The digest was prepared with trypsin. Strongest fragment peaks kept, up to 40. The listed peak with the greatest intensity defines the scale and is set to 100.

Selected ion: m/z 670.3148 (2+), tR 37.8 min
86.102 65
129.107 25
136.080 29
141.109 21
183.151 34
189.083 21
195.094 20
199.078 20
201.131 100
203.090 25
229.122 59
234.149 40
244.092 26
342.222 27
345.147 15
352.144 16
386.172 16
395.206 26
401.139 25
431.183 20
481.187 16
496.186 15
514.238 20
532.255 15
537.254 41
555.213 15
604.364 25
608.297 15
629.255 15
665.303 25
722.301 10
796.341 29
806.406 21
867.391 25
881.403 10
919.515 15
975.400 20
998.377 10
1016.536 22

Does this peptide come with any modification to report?
Modifications to report: none.

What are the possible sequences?
DIIMAMGASTDSK
Certainty: 99%

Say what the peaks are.
a2 = 201.131; b2 = 229.122; y5 = 537.254; y2 = 234.149; y8 = 796.341; y7 = 665.303; y9 = 867.391; y6 = 608.297

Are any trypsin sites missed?
No missed sites.

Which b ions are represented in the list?
b2.